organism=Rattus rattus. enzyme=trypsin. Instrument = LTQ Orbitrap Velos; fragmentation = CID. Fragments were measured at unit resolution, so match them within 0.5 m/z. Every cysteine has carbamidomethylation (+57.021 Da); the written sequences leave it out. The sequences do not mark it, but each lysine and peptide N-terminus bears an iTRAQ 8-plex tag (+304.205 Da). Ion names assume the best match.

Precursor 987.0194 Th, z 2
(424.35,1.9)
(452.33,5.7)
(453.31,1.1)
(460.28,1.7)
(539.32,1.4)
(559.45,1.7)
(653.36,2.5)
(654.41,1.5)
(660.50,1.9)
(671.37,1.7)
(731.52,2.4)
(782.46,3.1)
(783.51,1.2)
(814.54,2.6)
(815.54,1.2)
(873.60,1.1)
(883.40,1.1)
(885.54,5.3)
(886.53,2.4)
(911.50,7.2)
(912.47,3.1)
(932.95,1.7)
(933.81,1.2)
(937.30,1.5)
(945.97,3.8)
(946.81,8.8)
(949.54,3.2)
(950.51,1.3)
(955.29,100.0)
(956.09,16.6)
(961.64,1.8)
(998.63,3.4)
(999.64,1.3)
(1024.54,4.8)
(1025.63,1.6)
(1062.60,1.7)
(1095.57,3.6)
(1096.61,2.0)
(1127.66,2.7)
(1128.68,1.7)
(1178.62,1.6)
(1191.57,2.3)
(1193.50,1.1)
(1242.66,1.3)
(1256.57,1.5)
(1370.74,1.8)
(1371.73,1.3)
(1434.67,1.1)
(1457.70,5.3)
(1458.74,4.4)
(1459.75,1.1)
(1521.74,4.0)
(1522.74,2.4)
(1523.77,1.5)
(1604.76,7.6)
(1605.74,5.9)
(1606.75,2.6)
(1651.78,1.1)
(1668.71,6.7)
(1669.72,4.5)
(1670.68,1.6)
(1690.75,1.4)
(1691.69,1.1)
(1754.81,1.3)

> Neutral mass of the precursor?
Take the m/z, subtract 1.00728, multiply what remains by 2, and you get 1972.024 Da.

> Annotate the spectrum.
{"y4+": 460.28, "y7+ +ATV": 731.52, "y9+ +AM[Oxidation]": 949.54, "y11+ +EI": 1191.57, "y14+ +SNE": 1521.74, "b1+ +F": 452.33, "b3+ +SN": 653.36, "b4+ +E": 782.46, "b5+ +E": 911.50, "b6+ +I": 1024.54, "b7+ +A": 1095.57, "b8+ +M[Oxidation]": 1242.66, "b13-NH3+": 1668.71, "b1+ 13C": 453.31, "b4+ 13C": 783.51, "b5+ 13C": 912.47, "y9+ 13C": 950.51, "b6+ 13C": 1025.63, "b7+ 13C": 1096.61, "y14+ 13C": 1522.74, "b13-NH3+ 13C": 1669.72}

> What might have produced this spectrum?
FSNEEIAM[Oxidation]ATVTALR
Estimated probability: 99%

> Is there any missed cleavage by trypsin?
No.